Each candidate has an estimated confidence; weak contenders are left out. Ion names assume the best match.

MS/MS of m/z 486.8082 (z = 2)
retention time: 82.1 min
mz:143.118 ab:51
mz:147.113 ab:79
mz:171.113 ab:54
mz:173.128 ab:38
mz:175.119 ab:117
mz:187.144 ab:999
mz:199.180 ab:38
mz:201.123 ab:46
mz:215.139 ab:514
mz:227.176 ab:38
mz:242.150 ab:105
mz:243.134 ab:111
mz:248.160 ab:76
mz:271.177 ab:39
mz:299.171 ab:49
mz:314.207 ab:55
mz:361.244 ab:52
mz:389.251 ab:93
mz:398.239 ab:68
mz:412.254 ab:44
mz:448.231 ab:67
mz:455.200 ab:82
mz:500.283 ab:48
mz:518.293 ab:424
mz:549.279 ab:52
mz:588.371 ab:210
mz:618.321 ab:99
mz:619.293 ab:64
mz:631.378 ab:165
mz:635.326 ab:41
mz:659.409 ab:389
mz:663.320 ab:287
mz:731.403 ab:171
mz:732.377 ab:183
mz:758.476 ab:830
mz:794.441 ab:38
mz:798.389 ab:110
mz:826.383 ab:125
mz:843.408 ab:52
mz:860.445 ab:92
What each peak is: a2+ at 187.144, y8+ at 758.476, b2+ at 215.139, y7+ at 659.409, y6+ at 588.371, y1+ at 147.113, y2+ at 248.160, b3+ at 314.207, int(VA) at 171.113, y3+ at 361.244, int(VA-CO) at 143.118, int(AGGL) at 299.171, int(LI-CO) at 199.180, int(LI) at 227.176
Peptide: TIVAGGLITK, 0.99
PTMs: none
Calculated mass: 971.6015 Da
Bond coverage: 6 of 9
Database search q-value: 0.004
From protein: Pre-mRNA-processing factor 40 homolog A (Prpf40a, Q9R1C7)
Protein's organism: Mus musculus
Neutral mass: 971.602 Da
Termini: one end was not made by the enzyme
Order not fixed by the main ion series: T1-I2, G5-L7

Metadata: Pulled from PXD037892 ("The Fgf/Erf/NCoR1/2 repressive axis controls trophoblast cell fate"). Sample species: Mus musculus. Conditions of this sample: strain: TSGFP trophoblast stem cell line; material: trophoblast stem cells; genotype: Tbl1x-3xFlag overexpression; treatment: PD0325901; dose: 3 µM; extract: anti-FLAG co-immunoprecipitation of nuclear extract, on-bead digest; method: Orbitrap Fusion Lumos. Protein cleavage by trypsin. Fragmentation technique: HCD.